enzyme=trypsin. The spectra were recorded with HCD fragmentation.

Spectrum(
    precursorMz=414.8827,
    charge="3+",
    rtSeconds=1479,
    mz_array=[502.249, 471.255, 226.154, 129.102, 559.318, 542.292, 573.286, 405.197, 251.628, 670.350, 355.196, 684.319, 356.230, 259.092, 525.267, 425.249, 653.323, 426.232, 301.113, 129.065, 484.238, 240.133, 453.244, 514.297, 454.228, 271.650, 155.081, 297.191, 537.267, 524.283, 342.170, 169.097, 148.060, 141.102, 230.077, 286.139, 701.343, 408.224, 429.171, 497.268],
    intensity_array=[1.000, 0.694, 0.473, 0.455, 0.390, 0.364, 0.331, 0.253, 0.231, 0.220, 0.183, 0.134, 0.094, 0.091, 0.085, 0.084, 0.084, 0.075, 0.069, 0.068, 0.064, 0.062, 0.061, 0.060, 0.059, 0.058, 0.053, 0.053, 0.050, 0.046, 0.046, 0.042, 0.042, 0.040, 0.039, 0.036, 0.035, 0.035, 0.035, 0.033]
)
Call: KLNDAQAPKEE
Probability: 0.99
PTMs: none; Precursor error: +0.9 ppm; Matched intensity: 81%; Backbone bonds with an ion: 7 of 10; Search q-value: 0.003; Protein match: Immunoglobulin G-binding protein A (spa, P38507); Specificity: one end was not made by the enzyme
Annotation: y4 at 502.249, b4 at 471.255, int PK at 226.154, b5 at 542.292, y5 at 573.286, y3 at 405.197, y4++ at 251.628, b6 at 670.350, int PKE at 355.196, y6-NH3 at 684.319, b3 at 356.230, y2-H2O at 259.092, b5-NH3 at 525.267, int QAPK at 425.249, b6-NH3 at 653.323, int APKE at 426.232, int NDA at 301.113, y4-H2O at 484.238, b4-H2O at 453.244, a5 at 514.297, b4-NH3 at 454.228, b5++ at 271.650, int APK at 297.191, b5-H2O at 524.283, y6-H2O++ at 342.170, int AP at 169.097, y1 at 148.060, int AP-CO at 141.102, int ND at 230.077, y6 at 701.343, int NDAQ at 429.171